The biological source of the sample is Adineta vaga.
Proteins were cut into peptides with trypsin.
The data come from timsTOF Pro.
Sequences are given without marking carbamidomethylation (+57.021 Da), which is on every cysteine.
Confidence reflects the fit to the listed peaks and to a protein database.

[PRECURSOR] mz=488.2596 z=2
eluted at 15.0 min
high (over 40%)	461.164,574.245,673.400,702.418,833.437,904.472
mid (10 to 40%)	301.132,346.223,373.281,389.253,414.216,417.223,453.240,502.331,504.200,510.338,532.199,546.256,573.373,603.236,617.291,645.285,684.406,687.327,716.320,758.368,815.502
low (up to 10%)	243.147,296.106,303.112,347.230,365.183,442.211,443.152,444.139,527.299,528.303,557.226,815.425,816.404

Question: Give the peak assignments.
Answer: 373.28 -> y3 +LLK, 510.34 -> y4 +H, 673.40 -> y5 +Y, 833.44 -> y6 +C, 417.22 -> y6^2+, 904.47 -> y7 +A, 303.11 -> b3 +AAC, 603.24 -> b5 +YH, 716.32 -> b6 +L, 816.40 -> y6-NH3, 414.22 -> internal-YHL, 461.16 -> internal-CYH, 527.30 -> internal-YHLL, 532.20 -> internal-ACYH, 574.25 -> internal-CYHL

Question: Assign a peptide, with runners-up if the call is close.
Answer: AACYHLLK (0.99)

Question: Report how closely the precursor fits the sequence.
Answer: Theory gives m/z 488.2577; the error is then +4.0 ppm.